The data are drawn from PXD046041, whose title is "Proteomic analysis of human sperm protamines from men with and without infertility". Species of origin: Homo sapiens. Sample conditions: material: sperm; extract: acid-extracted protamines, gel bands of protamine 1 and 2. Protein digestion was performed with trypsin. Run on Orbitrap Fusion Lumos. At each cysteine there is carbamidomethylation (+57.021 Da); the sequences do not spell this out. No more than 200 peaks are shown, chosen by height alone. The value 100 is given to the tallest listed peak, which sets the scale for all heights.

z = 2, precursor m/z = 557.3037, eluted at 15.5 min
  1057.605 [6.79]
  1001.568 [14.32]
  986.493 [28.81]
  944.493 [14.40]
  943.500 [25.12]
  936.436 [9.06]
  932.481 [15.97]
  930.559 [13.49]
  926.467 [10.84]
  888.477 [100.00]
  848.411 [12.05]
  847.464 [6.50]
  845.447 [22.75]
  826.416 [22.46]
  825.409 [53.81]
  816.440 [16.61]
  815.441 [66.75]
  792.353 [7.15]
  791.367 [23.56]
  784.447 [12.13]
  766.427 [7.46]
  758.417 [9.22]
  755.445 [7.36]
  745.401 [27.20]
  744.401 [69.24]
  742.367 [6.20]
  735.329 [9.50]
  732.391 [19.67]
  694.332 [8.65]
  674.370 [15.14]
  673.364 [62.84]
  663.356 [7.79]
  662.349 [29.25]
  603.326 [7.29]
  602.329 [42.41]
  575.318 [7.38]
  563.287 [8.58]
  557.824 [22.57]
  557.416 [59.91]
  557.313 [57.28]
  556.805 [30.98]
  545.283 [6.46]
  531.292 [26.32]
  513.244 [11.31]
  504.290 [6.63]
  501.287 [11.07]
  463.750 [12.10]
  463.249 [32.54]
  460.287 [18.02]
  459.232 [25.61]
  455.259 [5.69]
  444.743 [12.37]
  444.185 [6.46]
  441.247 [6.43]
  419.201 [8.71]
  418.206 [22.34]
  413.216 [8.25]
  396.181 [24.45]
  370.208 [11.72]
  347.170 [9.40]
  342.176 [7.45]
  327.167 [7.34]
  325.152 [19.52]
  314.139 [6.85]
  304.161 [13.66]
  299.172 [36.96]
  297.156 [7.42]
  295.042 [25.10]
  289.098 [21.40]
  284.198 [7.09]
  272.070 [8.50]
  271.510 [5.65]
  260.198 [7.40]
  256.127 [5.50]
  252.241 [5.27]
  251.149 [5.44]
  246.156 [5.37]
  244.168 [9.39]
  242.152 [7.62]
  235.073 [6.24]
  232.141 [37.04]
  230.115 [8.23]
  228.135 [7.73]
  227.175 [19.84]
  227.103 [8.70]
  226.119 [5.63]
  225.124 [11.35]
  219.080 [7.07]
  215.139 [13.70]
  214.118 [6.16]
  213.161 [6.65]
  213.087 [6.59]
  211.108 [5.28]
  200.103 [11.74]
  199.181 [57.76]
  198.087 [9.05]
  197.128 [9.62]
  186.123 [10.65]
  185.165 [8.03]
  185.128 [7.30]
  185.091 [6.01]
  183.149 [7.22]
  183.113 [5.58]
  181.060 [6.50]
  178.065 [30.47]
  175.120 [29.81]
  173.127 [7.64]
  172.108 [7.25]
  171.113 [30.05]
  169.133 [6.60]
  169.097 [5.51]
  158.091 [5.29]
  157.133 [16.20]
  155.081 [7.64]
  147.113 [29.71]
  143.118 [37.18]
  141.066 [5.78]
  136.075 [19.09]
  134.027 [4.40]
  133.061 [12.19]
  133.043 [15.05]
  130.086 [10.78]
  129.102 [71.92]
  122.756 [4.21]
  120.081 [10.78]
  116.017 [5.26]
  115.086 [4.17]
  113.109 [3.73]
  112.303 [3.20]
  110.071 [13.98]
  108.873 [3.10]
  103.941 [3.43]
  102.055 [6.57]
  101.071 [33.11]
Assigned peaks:
y1 +R 175.120
y2 +G 232.141
y6 673.364
y7 +A 744.401
b2 +KG 186.123
b4 +SP 370.208
b5 +A 441.247
y1-NH3 158.091
b2-NH3 169.097
b3-NH3 256.127
E immonium 102.055
y6 M+1 674.370
y7 M+1 745.401
Suggested sequence: KGSPAKPSEGR [probable]
Modified residues: none
Calculated mass: 1112.5938 Da
Mass error: -0.9 ppm
Share of listed intensity explained: 13%
Bond coverage: 5 of 10
Source protein: Isoform 2 of NADH dehydrogenase [ubiquinone] flavoprotein 3, mitochondrial (NDUFV3, P56181-2)
Species: Homo sapiens
Precursor neutral mass: 1112.593 Da